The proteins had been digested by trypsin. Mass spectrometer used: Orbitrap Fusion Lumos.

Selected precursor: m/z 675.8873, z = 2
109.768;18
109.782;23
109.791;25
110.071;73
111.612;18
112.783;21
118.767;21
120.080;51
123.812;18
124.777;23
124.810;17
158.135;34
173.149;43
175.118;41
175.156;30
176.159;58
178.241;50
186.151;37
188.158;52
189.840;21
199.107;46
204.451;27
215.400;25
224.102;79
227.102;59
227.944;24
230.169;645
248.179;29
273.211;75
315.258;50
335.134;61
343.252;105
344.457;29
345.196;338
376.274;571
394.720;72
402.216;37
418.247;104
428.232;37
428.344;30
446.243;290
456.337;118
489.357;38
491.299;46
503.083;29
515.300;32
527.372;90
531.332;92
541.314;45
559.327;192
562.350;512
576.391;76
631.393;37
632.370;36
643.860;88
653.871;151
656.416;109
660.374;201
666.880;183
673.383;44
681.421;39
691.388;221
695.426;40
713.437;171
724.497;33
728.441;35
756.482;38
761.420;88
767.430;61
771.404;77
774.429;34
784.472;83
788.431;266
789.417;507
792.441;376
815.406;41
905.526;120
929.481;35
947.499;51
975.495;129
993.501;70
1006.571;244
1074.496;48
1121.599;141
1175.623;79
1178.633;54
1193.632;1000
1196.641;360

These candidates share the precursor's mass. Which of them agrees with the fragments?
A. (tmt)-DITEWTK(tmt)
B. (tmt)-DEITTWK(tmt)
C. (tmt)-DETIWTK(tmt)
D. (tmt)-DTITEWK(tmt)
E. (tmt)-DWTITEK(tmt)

The answer is D. b and y ions matched to peaks: 6 for A, 6 for B, 4 for C, 12 for D and 4 for E.

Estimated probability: 99%
Identified fragments: tag ion = 230.169 | y(1) = 376.274 | y(2) = 562.350 | b(5) = 789.417 | y(4) = 792.441 | b(1) = 345.196 | b(2) = 446.243 | y(6) = 1006.571 | y(3) = 691.388 | b(4) = 660.374 | b(3) = 559.327 | precursor-H2O^2+ = 666.880 | b(6) = 975.495 | y(5) = 905.526 | a(2) = 418.247 | a(3) = 531.332 | a(5) = 761.420 | b(5)-H2O = 771.404 | a(6) = 947.499 | b(3)-H2O = 541.314 | y(3)-H2O = 673.383 | b(2)-H2O = 428.232 | y(4)-H2O = 774.429